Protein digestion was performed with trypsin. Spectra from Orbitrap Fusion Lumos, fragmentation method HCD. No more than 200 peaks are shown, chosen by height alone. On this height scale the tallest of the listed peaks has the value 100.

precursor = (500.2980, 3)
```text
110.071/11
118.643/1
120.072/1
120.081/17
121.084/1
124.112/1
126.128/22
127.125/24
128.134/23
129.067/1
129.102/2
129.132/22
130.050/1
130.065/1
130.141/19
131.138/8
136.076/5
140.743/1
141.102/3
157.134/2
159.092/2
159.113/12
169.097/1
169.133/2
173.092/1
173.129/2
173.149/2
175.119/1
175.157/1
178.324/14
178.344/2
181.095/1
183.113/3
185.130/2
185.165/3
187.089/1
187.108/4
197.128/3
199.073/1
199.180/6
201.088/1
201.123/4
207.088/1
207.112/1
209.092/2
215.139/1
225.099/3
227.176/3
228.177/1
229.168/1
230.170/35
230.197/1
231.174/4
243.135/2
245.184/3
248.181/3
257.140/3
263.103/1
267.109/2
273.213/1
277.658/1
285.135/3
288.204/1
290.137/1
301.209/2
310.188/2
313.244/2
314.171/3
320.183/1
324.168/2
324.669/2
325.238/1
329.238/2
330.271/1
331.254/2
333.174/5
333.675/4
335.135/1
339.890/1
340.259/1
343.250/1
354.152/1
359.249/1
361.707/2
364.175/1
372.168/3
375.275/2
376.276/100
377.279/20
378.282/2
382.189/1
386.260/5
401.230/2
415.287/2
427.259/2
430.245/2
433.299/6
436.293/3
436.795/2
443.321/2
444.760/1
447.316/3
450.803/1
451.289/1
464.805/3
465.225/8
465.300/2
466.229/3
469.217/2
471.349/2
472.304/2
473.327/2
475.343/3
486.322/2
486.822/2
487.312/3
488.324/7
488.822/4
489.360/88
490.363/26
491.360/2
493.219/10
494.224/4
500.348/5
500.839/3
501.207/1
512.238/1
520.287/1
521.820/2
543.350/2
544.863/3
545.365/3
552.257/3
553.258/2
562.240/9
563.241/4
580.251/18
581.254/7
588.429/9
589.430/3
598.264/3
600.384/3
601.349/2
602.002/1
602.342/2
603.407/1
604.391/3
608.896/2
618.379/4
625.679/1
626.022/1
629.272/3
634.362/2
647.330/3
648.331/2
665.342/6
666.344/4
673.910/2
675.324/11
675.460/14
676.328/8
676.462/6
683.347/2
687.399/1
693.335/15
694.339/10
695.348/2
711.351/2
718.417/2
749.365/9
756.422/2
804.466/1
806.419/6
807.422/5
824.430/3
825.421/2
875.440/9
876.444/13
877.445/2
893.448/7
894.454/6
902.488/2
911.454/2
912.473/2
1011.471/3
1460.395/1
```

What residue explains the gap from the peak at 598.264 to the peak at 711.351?
The spacing of 113.087 matches leucine or isoleucine (L/I), whose residue mass is 113.084.

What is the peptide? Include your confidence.
EPFHSILSVLK[TMT6plex]
Confidence: 0.99
Also possible: none found

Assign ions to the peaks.
H immonium 110.071, F immonium 120.081, F immonium iso1 121.084, tag reporter 126.128, tag reporter 127.125, tag reporter 128.134, tag reporter 129.132, tag reporter 130.141, tag reporter 131.138, int SV-28 159.113, int SV-18 169.097, int SI-28 173.129, int SI-18 183.113, int SV 187.108, int IL-28 199.180, int SI 201.123, int HS-18 207.088, b2-18 209.092, int HS 225.099, int IL 227.176, int IL iso1 228.177, cleaved tag 230.170, cleaved tag iso1 231.174, y2^2+ 245.184, int FH-28 257.140, int FH 285.135, y1-17 359.249, int FHS 372.168, y1 376.276, y1 iso1 377.279, y1 iso2 378.282, int PFH 382.189, y5-17^2+ 386.260, int PFHS 469.217, y2-18 471.349, y7-17^2+ 486.322, y2 489.360, y2 iso1 490.363, b4-18 493.219, b4-18 iso1 494.224, b5-18 580.251, b5-18 iso1 581.254, y3 588.429, y3 iso1 589.430, b5 598.264, y4 675.460, y4 iso1 676.462, a6 683.347, b6-18 693.335, b6-18 iso1 694.339, b6-18 iso2 695.348, b6 711.351, b7-18 806.419, b7-18 iso1 807.422, b7 824.430, b8-18 893.448, b8-18 iso1 894.454, b8 911.454

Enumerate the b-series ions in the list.
b5, b6, b7 and b8.

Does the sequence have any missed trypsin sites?
It has none.

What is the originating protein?
NAD(P)H-hydrate epimerase (NAXE, Q8NCW5), residues 198 to 208.